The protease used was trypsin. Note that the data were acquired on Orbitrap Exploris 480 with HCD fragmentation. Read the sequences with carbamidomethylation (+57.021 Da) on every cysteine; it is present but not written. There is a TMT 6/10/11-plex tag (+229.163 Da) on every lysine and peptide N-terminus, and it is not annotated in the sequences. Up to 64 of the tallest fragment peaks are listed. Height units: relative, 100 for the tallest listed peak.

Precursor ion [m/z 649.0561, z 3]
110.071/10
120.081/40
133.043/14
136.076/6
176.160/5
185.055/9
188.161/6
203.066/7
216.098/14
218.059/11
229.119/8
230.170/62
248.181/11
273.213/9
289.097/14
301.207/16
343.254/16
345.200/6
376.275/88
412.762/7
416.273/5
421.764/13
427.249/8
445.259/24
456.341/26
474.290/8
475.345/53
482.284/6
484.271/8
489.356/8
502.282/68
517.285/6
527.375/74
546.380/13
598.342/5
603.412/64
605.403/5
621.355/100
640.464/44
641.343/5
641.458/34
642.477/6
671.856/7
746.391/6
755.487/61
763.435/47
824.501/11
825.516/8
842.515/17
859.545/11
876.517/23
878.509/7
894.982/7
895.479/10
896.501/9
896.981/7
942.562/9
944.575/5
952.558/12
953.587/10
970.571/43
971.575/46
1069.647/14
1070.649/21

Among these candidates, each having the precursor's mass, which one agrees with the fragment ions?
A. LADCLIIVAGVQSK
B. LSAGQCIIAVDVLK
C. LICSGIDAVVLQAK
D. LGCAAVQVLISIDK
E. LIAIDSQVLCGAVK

Option E: LIAIDSQVLCGAVK.

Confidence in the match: firm
Peaks accounted for: y1 = 376.275, y2 = 475.345, y3 = 546.380, y5 = 763.435, y6 = 876.517, b1 = 343.254, b2 = 456.341, b3 = 527.375, b4 = 640.464, b5 = 755.487, b6 = 842.515, b7 = 970.571, b8 = 1069.647, b6-H2O = 824.501, b7-H2O = 952.558, internal-DS-H2O = 185.055, internal-DS = 203.066, internal-SQ = 216.098, internal-CG = 218.059, internal-ID = 229.119, internal-CGA = 289.097, imm C(cam) = 133.043, tag ion = 230.170, b7 M+1 = 971.575